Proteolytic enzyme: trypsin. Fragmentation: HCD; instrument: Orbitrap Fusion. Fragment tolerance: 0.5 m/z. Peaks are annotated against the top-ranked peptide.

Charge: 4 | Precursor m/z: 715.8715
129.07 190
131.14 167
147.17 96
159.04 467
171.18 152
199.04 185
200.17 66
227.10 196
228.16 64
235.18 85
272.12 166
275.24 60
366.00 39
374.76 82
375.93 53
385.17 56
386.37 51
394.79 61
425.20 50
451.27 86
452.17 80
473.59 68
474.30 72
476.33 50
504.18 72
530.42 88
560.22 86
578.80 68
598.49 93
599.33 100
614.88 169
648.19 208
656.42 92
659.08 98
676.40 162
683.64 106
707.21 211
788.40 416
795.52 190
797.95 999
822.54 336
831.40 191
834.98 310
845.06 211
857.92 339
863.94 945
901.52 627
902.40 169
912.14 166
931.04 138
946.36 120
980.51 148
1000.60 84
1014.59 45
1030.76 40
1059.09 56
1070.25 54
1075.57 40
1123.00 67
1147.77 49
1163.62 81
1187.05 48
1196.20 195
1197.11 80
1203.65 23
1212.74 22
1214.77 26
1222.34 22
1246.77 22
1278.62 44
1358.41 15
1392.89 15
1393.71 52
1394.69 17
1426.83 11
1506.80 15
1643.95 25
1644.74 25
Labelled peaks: y20^3 = 797.95 | y22^3 = 863.94 | y8 = 901.52 | b2 = 159.04 | y7 = 788.40 | y22-H2O^3 = 857.92 | y14^2 = 822.54 | y20^2 = 1196.20 | y21^3 = 831.40 | y1-H2O = 129.07 | y8+i = 902.40 | a2 = 131.14 | b3 = 272.12 | a7 = 676.40 | b17^2 = 980.51 | b16^2 = 931.04 | b9 = 946.36 | y1 = 147.17 | y8^2 = 451.27 | y9 = 1000.60 | y10 = 1163.62 | y4 = 474.30 | y7^2 = 394.79 | y2 = 275.24 | y18-H2O^2 = 1070.25 | y12 = 1393.71 | y19^2 = 1147.77 | y20-H2O^2 = 1187.05 | y17^2 = 1014.59 | y11 = 1278.62 | a10 = 1075.57 | y14 = 1643.95 | y21^2 = 1246.77 | y12+i = 1394.69 | y13 = 1506.80
Candidate: SALPTPHEIR[Deamidated]NHLDDYVIGQEQAKK (prob. 75%) / SALPTPHEIRN[Deamidated]HLDDYVIGQEQAKK (prob. 25%)
The doubt is over which residue is modified.